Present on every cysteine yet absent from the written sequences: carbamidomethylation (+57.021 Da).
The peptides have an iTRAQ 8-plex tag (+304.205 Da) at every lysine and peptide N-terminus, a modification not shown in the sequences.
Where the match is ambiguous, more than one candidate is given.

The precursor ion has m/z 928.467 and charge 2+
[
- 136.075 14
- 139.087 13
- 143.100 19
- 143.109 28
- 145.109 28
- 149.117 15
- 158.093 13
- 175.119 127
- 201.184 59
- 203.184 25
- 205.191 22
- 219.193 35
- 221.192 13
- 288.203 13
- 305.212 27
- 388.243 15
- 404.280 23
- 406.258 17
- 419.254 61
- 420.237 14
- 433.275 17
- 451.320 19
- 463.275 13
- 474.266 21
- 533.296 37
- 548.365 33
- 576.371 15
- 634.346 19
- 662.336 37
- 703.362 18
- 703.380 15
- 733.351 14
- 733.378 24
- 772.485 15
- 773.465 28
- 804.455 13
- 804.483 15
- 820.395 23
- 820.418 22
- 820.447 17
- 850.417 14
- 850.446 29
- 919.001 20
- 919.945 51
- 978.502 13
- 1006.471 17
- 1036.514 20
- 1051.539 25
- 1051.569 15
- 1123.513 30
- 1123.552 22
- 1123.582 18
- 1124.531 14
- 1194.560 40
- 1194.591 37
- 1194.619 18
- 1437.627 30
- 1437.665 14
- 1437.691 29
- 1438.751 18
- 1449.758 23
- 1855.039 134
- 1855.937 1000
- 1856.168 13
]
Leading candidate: NNEASWFTQALDR - 0.90
Mods: only the fixed ones
Molecular formula: C74[13C]7H122N23[15N]O26
Calculated mass: 1854.9167 Da
Share of listed intensity explained: 22%
Backbone bonds with an ion: 9 of 12
Protein match: GB1/RHD3-type G domain-containing protein (GBP6, A0ABI7YYN4)
Residues: 587-599
Taxon: Felis catus
Stretches of unproven order: T8-Q9, A10-D12
Labelled peaks: 175.12 [y1]; 474.27 [y4]; 703.38 [y6]; 850.45 [y7]; 1036.51 [y8]; 1123.55 [y9]; 1194.59 [y10]; 1437.67 [y12]; 419.25 [b1]; 533.30 [b2]; 662.34 [b3]; 733.38 [b4]; 820.42 [b5]; 1006.47 [b6]; 158.09 [y1-NH3]; 634.35 [a3]; 919.95 [precursor-NH3++]; 305.21 [intact tag]

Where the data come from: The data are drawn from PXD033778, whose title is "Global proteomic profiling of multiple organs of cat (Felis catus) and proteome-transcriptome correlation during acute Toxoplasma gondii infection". The sample material stems from Felis catus. Experimental condition: time: 7 days post-infection. The protease used was trypsin. Analysis was carried out on TripleTOF 5600.